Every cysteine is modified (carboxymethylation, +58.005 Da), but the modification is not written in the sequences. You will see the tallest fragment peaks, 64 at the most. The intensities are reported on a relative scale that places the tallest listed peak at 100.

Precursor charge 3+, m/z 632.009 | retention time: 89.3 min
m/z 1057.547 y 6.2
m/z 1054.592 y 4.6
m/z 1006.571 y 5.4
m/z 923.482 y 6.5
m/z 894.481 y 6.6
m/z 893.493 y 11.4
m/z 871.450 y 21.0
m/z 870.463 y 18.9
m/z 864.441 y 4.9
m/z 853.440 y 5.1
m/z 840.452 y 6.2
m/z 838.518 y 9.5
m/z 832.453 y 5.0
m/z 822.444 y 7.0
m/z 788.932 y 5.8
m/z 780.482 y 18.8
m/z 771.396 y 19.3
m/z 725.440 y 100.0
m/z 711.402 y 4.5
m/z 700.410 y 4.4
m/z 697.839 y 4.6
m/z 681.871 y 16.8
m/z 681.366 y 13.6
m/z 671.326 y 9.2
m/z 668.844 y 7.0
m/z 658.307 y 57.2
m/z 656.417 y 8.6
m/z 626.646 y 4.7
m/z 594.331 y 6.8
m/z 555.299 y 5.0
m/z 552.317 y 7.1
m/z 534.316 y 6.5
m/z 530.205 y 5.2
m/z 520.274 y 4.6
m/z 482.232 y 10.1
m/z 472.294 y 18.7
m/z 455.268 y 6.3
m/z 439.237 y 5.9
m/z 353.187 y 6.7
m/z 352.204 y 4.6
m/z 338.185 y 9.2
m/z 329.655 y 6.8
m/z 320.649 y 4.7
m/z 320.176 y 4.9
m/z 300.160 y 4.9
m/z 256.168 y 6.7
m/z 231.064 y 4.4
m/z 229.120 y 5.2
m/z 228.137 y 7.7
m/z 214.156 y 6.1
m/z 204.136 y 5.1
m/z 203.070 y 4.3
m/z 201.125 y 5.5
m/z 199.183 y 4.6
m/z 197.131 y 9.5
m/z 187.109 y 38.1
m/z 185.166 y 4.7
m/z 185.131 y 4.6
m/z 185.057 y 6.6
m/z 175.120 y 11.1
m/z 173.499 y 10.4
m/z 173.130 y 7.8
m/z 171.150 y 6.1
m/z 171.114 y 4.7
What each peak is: 658.307 -> y5, 329.655 -> y5^2+, 771.396 -> y6 +L, 870.463 -> y7 +V, 1054.592 -> y9 +AI, 711.402 -> b6, 840.452 -> b7 +E, 853.440 -> y7-17, 352.204 -> b3-18, 353.187 -> b3-17, 482.232 -> b4-17, 594.331 -> b5-18, 822.444 -> b7-18, 893.493 -> b8-18, 894.481 -> b8-17, 1006.571 -> b9-18, 214.156 -> a2, 300.160 -> internal-VEA
Candidate peptides:
1. QIQELVEAIVLPM[+31.9898]NHK | 25%

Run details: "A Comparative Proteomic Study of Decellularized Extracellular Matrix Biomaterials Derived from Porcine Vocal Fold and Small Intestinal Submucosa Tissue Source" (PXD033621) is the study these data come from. The sample under study is from Sus scrofa. Sample details: material: small intestinal submucosa; treatment: decellularized (commercial). Cleaved with trypsin. Spectra from Orbitrap Fusion.